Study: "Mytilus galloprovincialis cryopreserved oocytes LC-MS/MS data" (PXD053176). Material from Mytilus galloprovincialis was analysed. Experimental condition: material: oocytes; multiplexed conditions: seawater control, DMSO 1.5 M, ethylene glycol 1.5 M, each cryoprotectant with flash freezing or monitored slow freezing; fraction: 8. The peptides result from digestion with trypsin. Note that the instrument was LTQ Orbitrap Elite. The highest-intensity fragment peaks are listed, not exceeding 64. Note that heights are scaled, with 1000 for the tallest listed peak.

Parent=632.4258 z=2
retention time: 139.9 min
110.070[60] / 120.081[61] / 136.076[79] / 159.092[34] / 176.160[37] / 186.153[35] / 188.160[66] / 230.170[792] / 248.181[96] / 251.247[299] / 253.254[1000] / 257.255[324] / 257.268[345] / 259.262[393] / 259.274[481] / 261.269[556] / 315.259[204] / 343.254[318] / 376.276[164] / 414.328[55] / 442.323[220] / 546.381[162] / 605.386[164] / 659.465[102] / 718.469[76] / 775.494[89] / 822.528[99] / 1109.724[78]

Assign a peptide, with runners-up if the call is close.
[TMT6plex]-LVYLGIK[TMT6plex] 99%

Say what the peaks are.
376.276 -> y1, 546.381 -> y3, 659.465 -> y4, 822.528 -> y5, 343.254 -> b1, 442.323 -> b2, 605.386 -> b3, 718.469 -> b4, 775.494 -> b5, 315.259 -> a1, 414.328 -> a2, 136.076 -> Imm-Y, 230.170 -> whole tag

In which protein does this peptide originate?
Coatomer subunit gamma (MGAL_10B001934, A0A8B6BSR2), residues 87 to 93.

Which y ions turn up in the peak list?
y1, y3, y4 and y5.

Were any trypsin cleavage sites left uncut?
None were missed.

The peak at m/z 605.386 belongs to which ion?
m/z 605.386 is b3: the first 3 residues (LVY), charge 1+.